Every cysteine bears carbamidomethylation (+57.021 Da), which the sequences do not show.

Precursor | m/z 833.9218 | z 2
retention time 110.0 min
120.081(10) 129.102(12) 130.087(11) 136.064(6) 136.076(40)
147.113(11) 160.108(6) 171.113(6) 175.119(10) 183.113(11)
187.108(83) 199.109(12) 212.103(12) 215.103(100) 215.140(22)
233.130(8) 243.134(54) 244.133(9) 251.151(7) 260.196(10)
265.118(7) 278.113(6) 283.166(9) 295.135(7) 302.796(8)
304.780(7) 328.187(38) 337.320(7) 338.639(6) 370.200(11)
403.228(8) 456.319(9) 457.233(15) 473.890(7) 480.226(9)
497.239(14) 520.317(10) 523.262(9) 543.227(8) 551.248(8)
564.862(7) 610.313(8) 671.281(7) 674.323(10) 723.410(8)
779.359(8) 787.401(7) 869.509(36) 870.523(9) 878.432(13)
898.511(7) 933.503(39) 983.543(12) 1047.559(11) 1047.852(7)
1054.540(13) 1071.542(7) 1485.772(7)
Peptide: DVLEYNPNTTM[Oxidation]IIK, 99%
PTMs: oxidation on M11
Molecular formula: C73H119N17O25S
Calculated mass: 1665.8284 Da
Matched intensity: 62%
Bond coverage: 8 of 13
Taxon: Proteus mirabilis
Precursor neutral mass: 1665.829 Da
Assigned peaks: 129.102 y1-18, 130.087 y1-17, 136.076 immonium Y, 147.113 y1, 187.108 a2, 212.103 internal-NP, 215.103 b2, 215.140 internal-LE-28, 243.134 internal-LE, 260.196 y2, 278.113 internal-YN, 328.187 b3, 456.319 y4-64, 457.233 b4, 520.317 y4, 674.323 internal-PNTTM[Oxidation]I, 869.509 y8-64, 933.503 y8, 1047.559 y9

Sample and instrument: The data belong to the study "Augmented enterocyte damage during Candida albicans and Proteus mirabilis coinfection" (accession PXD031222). The study's record names Candida albicans and Proteus mirabilis HI4320. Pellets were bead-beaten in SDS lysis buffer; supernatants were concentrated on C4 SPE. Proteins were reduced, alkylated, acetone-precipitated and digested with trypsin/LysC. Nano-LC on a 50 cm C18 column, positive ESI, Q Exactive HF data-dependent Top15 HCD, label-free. Sample conditions: strain: HI4320; medium: KBM cell culture medium; treatment: none (unconditioned medium); time: 5 h. Proteolytic enzyme: trypsin. Acquisition instrument: Q Exactive HF.